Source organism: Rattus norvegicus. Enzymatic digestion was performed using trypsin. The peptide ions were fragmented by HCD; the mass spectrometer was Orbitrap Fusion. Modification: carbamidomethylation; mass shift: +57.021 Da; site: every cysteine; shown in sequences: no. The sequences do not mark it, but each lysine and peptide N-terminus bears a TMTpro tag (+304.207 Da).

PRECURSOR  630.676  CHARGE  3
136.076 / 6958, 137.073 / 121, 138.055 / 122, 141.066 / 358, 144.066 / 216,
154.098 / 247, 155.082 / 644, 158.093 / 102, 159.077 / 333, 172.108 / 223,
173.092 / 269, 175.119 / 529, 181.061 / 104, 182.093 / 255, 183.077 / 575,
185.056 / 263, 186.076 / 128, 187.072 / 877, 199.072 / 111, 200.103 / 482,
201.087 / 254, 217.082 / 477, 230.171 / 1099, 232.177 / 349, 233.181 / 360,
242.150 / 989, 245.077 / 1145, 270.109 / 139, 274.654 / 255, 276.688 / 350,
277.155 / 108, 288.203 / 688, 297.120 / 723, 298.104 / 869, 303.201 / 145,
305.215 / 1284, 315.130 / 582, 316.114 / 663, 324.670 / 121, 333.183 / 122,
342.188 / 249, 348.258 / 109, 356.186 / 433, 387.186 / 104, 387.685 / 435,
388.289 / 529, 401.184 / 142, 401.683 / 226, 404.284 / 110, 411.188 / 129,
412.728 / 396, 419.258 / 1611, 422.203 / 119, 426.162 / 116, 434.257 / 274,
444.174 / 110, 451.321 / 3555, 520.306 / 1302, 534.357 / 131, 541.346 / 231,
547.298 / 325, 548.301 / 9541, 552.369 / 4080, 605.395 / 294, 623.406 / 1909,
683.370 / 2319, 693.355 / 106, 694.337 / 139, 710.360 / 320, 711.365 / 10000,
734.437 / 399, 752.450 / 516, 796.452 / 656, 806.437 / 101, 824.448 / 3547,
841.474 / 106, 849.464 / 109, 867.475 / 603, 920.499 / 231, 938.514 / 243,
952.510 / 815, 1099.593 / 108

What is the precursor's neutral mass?
The expression (m/z − 1.00728) × 3 evaluates to 1889.006 Da.

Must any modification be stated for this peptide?
No, nothing to report.

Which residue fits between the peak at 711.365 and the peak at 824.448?
The gap comes to 113.083. The residue that fits is leucine or isoleucine (L/I), residue mass 113.084.

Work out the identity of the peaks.
y1 451.321
y2 552.369
y2^2+ 276.688
y3 623.406
y4 752.450
y5 867.475
y6 938.514
b1 419.258
b2 548.301
b3 711.365
b4 824.448
b5 952.510
y2-H2O 534.357
y3-H2O 605.395
y3-H2O^2+ 303.201
y4-H2O 734.437
y5-H2O 849.464
y6-H2O 920.499
b3-H2O 693.355
b3-NH3 694.337
b4-H2O 806.437
a2 520.306
a3 683.370
a4 796.452
internal AT-H2O 155.082
internal AD-CO 159.077
internal QA-CO 172.108
internal AT 173.092
internal EA-H2O 183.077
internal AD 187.072
internal QA 200.103
internal EA 201.087
internal DE-CO 217.082
internal LQ 242.150
internal DE 245.077
internal YL 277.155
internal ADE-H2O 298.104
internal QAD 315.130
internal ADE 316.114
internal QADE 444.174
Y immonium 136.076
whole tag 305.215

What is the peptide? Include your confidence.
* NEYLQADEATK - 0.99